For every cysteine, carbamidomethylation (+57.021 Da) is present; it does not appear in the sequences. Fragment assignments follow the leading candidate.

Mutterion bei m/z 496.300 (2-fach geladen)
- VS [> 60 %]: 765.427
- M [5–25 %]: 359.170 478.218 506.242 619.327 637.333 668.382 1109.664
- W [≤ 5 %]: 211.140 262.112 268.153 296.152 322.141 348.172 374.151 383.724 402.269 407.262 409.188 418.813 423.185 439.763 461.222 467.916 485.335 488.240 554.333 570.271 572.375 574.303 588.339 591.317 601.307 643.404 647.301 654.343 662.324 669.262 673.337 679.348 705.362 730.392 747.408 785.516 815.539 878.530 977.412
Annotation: [(765.427, "y6+"), (506.242, "int. PNFF"), (668.382, "y5+"), (359.170, "int. PNF"), (619.327, "int. PNFFL"), (878.530, "y7+"), (407.262, "y3+"), (554.333, "y4+"), (409.188, "int. NFF"), (439.763, "y7++")]
Proposed peptide: ILPNFFLK
ID confidence: 98%
Elemental formula: C51H78N10O10 | Matched intensity: 62% | Bonds covered: 5 of 7 | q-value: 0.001 | From protein: Amino acid/polyamine/organocation transporter, APC superfamily (SAMN05444388_11557, A0A1M5UZF0) | Protein positions: 308-315 | Protein's organism: Flavobacterium johnsoniae | Neutral mass: 990.585 Da

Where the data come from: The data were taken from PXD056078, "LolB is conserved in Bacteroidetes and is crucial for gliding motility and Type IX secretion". The sample was sourced from Flavobacterium johnsoniae. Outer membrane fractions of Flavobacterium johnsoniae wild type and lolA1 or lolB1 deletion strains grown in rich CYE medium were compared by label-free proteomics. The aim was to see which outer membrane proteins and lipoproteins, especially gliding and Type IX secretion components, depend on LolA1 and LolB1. Digestion enzyme: trypsin. Acquisition instrument: timsTOF Pro.